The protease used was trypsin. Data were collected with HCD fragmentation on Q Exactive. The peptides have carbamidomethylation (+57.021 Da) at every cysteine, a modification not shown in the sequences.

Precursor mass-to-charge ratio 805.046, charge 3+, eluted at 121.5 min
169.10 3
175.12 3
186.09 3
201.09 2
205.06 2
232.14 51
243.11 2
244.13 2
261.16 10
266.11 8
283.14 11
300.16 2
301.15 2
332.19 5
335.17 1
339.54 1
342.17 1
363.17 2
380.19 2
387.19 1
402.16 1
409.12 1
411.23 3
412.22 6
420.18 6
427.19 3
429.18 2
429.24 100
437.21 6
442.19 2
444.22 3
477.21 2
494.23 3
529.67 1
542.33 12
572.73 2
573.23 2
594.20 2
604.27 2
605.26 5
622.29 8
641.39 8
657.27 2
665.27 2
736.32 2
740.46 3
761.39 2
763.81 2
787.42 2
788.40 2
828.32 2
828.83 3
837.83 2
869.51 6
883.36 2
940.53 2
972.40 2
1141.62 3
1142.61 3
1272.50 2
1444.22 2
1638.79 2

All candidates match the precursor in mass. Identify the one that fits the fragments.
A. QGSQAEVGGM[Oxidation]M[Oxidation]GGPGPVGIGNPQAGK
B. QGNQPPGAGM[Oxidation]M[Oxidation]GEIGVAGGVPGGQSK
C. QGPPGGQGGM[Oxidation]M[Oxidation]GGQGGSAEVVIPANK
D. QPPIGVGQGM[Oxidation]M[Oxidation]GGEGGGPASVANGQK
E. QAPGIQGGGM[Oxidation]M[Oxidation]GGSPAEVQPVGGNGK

C = QGPPGGQGGM[Oxidation]M[Oxidation]GGQGGSAEVVIPANK. Matched ions (b and y): 2 for A, 2 for B, 17 for C, 1 for D and 0 for E.

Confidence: 99%
Peak assignments: 429.24 y(4), 542.33 y(5), 283.14 b(3), 261.16 y(2), 266.11 b(3)-NH3, 622.29 b(7), 641.39 y(6), 437.21 b(5), 412.22 y(4)-NH3, 869.51 y(8), 420.18 b(5)-NH3, 332.19 y(3), 605.26 b(7)-NH3, 740.46 y(7), 186.09 b(2), 1141.62 y(12), 411.23 y(4)-H2O, 169.10 int(PA), 494.23 b(6), 604.27 b(7)-H2O, 380.19 b(4), 244.13 y(2)-NH3, 883.36 b(10), 940.53 y(9), 1272.50 b(14), 201.09 int(AE), 363.17 b(4)-NH3, 205.06 int(GM[Oxidation]), 477.21 b(6)-NH3, 243.11 int(GGQ), 409.12 int(GGM[Oxidation]M[Oxidation])